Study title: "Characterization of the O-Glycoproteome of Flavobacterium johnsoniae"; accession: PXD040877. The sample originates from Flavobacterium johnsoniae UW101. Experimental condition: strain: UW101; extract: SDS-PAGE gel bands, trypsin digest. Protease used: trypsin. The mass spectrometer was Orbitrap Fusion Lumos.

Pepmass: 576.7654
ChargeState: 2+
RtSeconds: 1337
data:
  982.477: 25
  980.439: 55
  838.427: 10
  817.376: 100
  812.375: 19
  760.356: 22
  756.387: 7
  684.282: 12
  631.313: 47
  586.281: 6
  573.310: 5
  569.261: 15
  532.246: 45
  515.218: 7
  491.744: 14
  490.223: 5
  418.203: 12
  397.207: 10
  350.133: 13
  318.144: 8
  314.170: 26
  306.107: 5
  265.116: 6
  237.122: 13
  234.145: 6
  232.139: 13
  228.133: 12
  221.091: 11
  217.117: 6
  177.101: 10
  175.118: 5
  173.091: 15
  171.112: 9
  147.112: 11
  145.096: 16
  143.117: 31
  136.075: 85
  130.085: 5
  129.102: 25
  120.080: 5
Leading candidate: ATYGEVNGEGR
Confidence: confident, 99%
Chemical formula: C47H73N15O19; Mass error: -3.9 ppm; Intensity explained: 63%; Source protein: Nicotinamide phosphoribosyltransferase (Fjoh_0745, A5FLZ1); Location: 404-414; Observed mass: 1151.516 Da
Fragment ions: y8 = 817.376, Imm-Y = 136.075, y9 = 980.439, y6 = 631.313, y5 = 532.246, y7 = 760.356, a2 = 145.096, b2 = 173.091, internal YGE = 350.133, internal TY-CO = 237.122, y2 = 232.139, y4 = 418.203, internal YG = 221.091, b3-H2O = 318.144, y5-NH3 = 515.218, internal TY = 265.116, y1 = 175.118